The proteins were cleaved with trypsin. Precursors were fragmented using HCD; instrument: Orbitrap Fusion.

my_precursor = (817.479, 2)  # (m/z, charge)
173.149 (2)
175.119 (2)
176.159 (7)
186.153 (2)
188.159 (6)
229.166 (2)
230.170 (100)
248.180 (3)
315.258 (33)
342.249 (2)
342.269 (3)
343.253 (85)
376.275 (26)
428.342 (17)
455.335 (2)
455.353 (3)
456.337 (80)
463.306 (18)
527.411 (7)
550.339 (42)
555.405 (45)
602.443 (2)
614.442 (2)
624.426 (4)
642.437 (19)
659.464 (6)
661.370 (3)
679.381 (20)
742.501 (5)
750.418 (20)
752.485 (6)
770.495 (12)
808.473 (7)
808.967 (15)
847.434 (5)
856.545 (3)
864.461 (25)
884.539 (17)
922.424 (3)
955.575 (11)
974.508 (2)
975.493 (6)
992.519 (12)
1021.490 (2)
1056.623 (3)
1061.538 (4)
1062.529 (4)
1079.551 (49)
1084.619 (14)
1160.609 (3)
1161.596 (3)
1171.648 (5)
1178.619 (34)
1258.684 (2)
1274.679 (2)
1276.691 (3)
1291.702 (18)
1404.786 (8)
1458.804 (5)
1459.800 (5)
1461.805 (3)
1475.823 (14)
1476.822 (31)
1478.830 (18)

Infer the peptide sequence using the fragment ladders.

Given a precursor m/z of 817.479 and a charge of 2+, the neutral mass equals 1632.943 Da.

The y ladder begins at 19.018 (water plus a proton) and is read from the C-terminus:
y1 376.275: +357.257 = K(+229.16)
y2 463.306: +87.031 = S
y3 550.339: +87.033 = S
y4 679.381: +129.042 = E
y5 750.418: +71.037 = A
y6 864.461: +114.043 = N
y7 992.519: +128.058 = Q
y8 1079.551: +87.032 = S
y9 1178.619: +99.068 = V
y10 1291.702: +113.083 = L/I
MH+ exceeds the last y ion by 342.25, corresponding to L/I with the terminal +229.16

Series: b; read from: N-terminus; start: a proton (1.007):
b1 343.253: +342.246 = L/I with the terminal +229.16
b2 456.337: +113.084 = L/I
b3 555.405: +99.068 = V
b4 642.437: +87.032 = S
b5 770.495: +128.058 = Q
b6 884.539: +114.044 = N
b7 955.575: +71.036 = A
b8 1084.619: +129.044 = E
b9 1171.648: +87.029 = S
b10 1258.684: +87.036 = S
What remains between the final b ion and the whole peptide (MH+, less water)? 357.26 = K(+229.16)

The matching sequence is (+229.16)-LIVSQNAESSK(+229.16), which has a calculated mass of 1632.945 Da. The masses do not tell L from I, so that choice is not read from the ladders.

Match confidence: secure, 99%
Marked peaks:
230.170,intact tag
315.258,a1
343.253,b1
376.275,y1
428.342,a2
456.337,b2
463.306,y2
527.411,a3
550.339,y3
555.405,b3
614.442,a4
624.426,b4-H2O
642.437,b4
661.370,y4-H2O
679.381,y4
742.501,a5
750.418,y5
752.485,b5-H2O
770.495,b5
808.473,precursor-H2O 2+
808.967,precursor-NH3 2+
847.434,y6-NH3
856.545,a6
864.461,y6
884.539,b6
955.575,b7
974.508,y7-H2O
975.493,y7-NH3
992.519,y7
1056.623,a8
1061.538,y8-H2O
1062.529,y8-NH3
1079.551,y8
1084.619,b8
1160.609,y9-H2O
1161.596,y9-NH3
1171.648,b9
1178.619,y9
1258.684,b10
1274.679,y10-NH3
1291.702,y10